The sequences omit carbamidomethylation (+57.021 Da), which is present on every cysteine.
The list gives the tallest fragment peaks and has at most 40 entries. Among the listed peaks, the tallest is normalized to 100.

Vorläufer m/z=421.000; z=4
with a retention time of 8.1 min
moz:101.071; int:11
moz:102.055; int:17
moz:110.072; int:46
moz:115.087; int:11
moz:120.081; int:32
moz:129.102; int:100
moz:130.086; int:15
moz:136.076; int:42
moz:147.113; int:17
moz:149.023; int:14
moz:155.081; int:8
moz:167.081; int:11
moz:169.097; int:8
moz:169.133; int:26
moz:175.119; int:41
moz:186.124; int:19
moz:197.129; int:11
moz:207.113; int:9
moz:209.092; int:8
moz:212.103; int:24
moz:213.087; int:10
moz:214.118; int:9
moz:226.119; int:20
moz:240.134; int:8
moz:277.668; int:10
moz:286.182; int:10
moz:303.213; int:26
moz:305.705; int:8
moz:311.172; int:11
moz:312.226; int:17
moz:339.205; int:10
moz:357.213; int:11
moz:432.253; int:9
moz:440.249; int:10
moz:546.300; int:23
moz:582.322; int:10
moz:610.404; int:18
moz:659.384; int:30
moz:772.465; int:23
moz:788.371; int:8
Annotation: 175.12 (y1) | 659.38 (y5) | 303.21 (y2) | 772.47 (y6) | 546.30 (y4) | 226.12 (b2-H2O) | 102.06 (imm. E) | 311.17 (internal PNV) | 286.18 (y2-NH3) | 582.32 (b5-NH3) | 432.25 (y3)
Putative peptide: KDKNLPNVIINEKR (confidence 0.90)
Modifications: none
Explained intensity: 29%
Bond coverage: 6 of 13
Taxon: Homo sapiens
Neutral mass: 1679.971 Da

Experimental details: Material from Homo sapiens was analysed. Sample conditions: strain: HUVEC (primary human umbilical vein endothelial cells); material: endothelial cells; treatment: interleukin 1-beta; extract: nuclear protein fraction; method: label-free DDA, Q Exactive. The proteins underwent trypsin digestion. The experiment used HCD for fragmentation.